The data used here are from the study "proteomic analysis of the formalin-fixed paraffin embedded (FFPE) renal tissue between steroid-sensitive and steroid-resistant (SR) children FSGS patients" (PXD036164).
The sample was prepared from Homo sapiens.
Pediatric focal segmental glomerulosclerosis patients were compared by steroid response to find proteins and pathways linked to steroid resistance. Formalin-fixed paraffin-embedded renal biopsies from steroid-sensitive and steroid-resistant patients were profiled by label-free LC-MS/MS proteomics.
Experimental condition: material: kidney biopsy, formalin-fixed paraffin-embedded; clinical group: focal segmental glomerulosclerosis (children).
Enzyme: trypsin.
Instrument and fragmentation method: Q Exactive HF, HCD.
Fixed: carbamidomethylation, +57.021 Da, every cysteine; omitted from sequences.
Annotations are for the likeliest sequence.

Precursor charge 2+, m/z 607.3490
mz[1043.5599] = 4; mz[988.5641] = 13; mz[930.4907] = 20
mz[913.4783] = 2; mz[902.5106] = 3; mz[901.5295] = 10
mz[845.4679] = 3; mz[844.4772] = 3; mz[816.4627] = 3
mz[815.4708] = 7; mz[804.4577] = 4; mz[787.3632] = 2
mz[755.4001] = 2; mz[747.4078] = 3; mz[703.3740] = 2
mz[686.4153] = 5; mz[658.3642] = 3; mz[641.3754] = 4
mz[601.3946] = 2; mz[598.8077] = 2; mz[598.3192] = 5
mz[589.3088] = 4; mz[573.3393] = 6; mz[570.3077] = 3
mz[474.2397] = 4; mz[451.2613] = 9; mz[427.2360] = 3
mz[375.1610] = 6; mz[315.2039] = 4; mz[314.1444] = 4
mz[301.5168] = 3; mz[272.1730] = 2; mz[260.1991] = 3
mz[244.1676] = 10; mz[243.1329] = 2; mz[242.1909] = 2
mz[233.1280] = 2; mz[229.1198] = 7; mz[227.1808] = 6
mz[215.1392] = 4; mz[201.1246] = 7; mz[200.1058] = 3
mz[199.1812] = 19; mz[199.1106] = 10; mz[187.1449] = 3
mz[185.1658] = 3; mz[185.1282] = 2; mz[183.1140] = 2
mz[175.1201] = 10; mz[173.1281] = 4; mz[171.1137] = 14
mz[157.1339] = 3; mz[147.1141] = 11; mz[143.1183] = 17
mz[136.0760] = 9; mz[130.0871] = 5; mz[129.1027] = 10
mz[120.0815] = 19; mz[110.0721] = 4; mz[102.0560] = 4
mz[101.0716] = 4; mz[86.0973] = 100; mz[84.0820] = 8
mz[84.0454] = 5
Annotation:
* 147.1141 = y1+
* 260.1991 = y2+
* 573.3393 = y5+
* 686.4153 = y6+
* 815.4708 = y7+
* 930.4907 = y8+
* 171.1137 = b2+
* 755.4001 = b7+
* 129.1027 = y1-H2O+
* 130.0871 = y1-NH3+
* 913.4783 = y8-NH3+
* 143.1183 = a2+
* 157.1339 = int. AL-CO
* 185.1282 = int. AL
* 200.1058 = int. QA
* 201.1246 = int. ID-CO
* 229.1198 = int. ID
* 427.2360 = int. LNQA
* 84.0454 = imm. E-H2O
* 84.0820 = imm. K-NH3
* 86.0973 = imm. L/I
* 101.0716 = imm. Q
* 102.0560 = imm. E
Plausible peptides: {"GLIDELNQALK": 0.99}
Elemental formula: C53H92N14O18 | Theoretical neutral mass: 1212.6714 Da | Mass error: +9.9 ppm | Backbone bonds with an ion: 8 of 10 | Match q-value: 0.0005